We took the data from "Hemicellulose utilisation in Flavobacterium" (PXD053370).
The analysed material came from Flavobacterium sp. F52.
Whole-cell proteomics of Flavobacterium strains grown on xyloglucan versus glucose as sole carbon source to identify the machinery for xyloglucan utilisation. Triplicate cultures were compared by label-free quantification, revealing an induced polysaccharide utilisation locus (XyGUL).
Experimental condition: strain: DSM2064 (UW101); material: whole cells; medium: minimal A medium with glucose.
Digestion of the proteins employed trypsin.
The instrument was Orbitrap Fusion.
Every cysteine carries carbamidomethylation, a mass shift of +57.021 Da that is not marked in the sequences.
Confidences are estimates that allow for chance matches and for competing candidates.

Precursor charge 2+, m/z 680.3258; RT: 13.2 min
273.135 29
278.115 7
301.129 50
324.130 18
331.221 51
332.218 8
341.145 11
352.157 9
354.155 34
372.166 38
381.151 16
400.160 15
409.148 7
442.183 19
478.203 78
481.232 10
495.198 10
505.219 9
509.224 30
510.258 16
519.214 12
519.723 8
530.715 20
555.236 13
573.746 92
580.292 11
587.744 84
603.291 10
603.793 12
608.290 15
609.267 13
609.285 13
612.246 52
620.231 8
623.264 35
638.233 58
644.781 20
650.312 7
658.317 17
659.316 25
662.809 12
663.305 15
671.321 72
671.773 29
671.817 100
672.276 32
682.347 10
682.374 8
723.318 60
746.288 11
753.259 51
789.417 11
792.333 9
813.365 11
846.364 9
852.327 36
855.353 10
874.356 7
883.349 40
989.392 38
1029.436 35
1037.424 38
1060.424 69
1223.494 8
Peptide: GPGETEIETDRR, 90%
Molecular formula: C54H90N18O23
Theoretical neutral mass: 1358.6426 Da
Precursor error: -4.1 ppm
Explained intensity: 21%
Cleavages seen: 5 of 11
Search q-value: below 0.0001
Order taken from the database: G1-P2, G3-E4, T5-E6, I7-E8, T9-D10
Assigned peaks: y2+ = 331.221 | y6+ = 789.417 | y8++ = 510.258 | y10++ = 603.291 | b4+ = 341.145 | b8+ = 813.365 | b10+ = 1029.436 | y5-NH3+ = 659.316 | precursor-H2O++ = 671.321 | precursor-NH3++ = 671.817 | y10++ isotope = 603.793